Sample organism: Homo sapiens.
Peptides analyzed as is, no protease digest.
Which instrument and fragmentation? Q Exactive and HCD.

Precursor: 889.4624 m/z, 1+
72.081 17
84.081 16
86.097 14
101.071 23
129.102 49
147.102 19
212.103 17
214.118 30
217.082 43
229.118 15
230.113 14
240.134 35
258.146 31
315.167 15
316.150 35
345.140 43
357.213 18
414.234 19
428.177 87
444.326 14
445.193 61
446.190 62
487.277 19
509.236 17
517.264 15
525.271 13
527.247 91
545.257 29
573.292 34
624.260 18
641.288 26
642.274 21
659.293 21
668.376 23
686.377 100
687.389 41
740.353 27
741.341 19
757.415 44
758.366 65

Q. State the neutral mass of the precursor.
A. 888.455 Da, calculated as (m/z − 1.00728) × 1.

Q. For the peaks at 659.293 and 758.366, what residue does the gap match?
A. The distance between the peaks is 99.073, which fits the residue mass of valine (V), 99.068.

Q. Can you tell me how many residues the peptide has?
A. Its length is 8 residues.

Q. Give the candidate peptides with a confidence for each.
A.
1. SEQTVNVL 0.99

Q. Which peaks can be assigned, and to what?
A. 72.081 (imm(V)), 86.097 (imm(L/I)), 101.071 (imm(Q)), 212.103 (internal QT-H2O), 214.118 (internal VN), 217.082 (b2), 230.113 (internal QT), 315.167 (internal TVN), 345.140 (b3), 414.234 (internal TVNV), 428.177 (b4-H2O), 446.190 (b4), 517.264 (a5), 527.247 (b5-H2O), 545.257 (b5), 641.288 (b6-H2O), 642.274 (b6-NH3), 659.293 (b6), 740.353 (b7-H2O), 741.341 (b7-NH3), 758.366 (b7)

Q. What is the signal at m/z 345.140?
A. Ion b3 is the peak at m/z 345.140: the first 3 residues (SEQ), charge 1+.

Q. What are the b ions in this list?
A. b2, b3, b4, b5, b6 and b7.